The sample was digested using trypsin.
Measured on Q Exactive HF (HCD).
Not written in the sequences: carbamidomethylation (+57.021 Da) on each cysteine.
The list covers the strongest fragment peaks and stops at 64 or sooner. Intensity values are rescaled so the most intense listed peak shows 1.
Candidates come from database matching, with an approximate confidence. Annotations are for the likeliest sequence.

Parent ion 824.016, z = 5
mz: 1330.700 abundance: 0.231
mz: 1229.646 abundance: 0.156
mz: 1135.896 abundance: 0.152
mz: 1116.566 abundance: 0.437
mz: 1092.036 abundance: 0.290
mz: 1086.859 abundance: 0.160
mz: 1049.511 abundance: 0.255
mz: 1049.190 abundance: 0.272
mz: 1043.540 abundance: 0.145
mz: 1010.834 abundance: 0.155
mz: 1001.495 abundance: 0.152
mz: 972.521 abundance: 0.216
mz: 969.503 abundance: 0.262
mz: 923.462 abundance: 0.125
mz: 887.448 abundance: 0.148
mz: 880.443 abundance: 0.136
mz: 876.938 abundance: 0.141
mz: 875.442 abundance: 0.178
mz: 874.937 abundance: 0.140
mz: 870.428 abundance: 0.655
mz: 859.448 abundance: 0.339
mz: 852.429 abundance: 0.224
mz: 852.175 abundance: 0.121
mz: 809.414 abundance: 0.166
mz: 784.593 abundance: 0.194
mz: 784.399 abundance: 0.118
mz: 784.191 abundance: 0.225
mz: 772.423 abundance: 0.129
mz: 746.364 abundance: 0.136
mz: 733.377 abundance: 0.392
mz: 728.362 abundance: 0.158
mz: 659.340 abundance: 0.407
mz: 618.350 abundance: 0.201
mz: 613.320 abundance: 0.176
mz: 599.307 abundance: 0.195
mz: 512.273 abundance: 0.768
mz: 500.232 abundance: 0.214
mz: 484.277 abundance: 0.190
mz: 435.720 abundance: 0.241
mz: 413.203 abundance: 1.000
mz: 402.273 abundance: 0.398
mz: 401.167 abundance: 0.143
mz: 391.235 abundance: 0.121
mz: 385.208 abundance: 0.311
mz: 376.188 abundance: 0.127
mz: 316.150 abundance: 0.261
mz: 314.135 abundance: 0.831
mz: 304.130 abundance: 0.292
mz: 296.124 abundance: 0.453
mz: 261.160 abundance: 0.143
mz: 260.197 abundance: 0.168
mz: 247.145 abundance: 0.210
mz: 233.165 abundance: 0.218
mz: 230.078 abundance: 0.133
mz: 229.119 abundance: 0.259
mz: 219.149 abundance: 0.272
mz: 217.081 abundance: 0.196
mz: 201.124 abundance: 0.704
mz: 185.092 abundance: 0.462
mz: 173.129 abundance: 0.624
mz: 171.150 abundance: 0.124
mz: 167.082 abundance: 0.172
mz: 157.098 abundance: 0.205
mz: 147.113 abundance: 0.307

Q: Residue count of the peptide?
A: It has 37 residues.

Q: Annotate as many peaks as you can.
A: 147.113 -> y1 +K, 260.197 -> y2 +L, 402.273 -> y4 +AA, 618.350 -> y6 +TD, 733.377 -> y7 +D, 870.428 -> y8 +H, 435.720 -> y8 2+, 969.503 -> y9 +V, 1116.566 -> y10 +F, 1229.646 -> y11 +I, 1330.700 -> y12 +T, 809.414 -> y15 2+ +GMV, 874.937 -> y16 2+ +M, 1092.036 -> y20 2+, 728.362 -> y20 3+, 880.443 -> y24 3+, 923.462 -> y25 3+ +E, 201.124 -> b2 +IS, 385.208 -> b4 +PS, 613.320 -> b6 +EV, 859.448 -> b8 +VF, 852.429 -> y8-H2O, 173.129 -> a2, 157.098 -> int. SP-CO, 167.082 -> int. SP-H2O, 185.092 -> int. SP, 217.081 -> int. SE, 219.149 -> int. VF-CO, 229.119 -> int. EV, 230.078 -> int. DN, 233.165 -> int. FL-CO, 247.145 -> int. VF, 261.160 -> int. FL, 296.124 -> int. PSE-H2O, 314.135 -> int. PSE, 316.150 -> int. SEV, 376.188 -> int. FLD, 401.167 -> int. SPSE, 413.203 -> int. PSEV, 512.273 -> int. PSEVV, 659.340 -> int. PSEVVF, 875.442 -> y16 2+ isotope

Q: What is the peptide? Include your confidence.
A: ISPSEVVFLDNFETNLKPAHEMGMVTIFVHDTDAALK [98%]

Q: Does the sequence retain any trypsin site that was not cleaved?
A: It has none.